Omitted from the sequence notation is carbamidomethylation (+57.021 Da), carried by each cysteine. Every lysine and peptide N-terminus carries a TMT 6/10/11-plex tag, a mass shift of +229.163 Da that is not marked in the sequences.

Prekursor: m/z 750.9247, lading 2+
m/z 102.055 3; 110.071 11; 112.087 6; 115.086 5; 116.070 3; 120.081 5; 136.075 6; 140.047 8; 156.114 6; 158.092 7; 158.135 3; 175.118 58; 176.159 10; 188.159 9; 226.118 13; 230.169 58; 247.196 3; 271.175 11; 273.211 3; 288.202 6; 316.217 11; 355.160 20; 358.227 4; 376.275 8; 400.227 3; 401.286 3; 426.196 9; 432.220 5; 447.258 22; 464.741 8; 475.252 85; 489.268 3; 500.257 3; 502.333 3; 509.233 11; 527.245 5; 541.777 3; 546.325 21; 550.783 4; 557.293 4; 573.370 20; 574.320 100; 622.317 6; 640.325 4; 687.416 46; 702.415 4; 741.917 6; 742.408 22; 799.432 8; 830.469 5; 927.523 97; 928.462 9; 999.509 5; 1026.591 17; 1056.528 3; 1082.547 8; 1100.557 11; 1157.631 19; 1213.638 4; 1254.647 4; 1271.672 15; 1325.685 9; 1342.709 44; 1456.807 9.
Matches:
* NMVPQEATILR: confident
Elemental formula: C62[13C]4H114N17[15N]O19S; Monoisotopic mass: 1499.8333 Da; Mass error: +1.0 ppm; Intensity explained: 71%; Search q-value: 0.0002; From protein: Sodium/potassium-transporting ATPase subunit alpha (NEMVEDRAFT_v1g245490, A7SII2); Protein positions: 198-208; Protein's organism: Nematostella vectensis
Ion assignments:
mz,ion
175.118,y1
288.202,y2
401.286,y3
502.333,y4
573.370,y5
702.415,y6
830.469,y7
927.523,y8
1026.591,y9
1157.631,y10
475.252,b2
574.320,b3
799.432,b5
999.509,b7
1100.557,b8
1213.638,b9
158.092,y1-NH3
271.175,y2-NH3
557.293,b3-NH3
1082.547,b8-H2O
316.217,a1
447.258,a2
546.325,a3
741.917,parent-H2O 2+
742.408,parent-NH3 2+
226.118,PQ internal
355.160,PQE internal
426.196,PQEA internal
527.245,PQEAT internal
640.325,PQEATI internal
102.055,immonium E
112.087,immonium R-NH3
230.169,intact tag

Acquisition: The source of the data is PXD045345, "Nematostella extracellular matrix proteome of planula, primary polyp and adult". Material from Nematostella vectensis was analysed. Experimental condition: material: decellularized mesoglea (extracellular matrix). The protease used was trypsin. For these measurements the instrument was Q Exactive.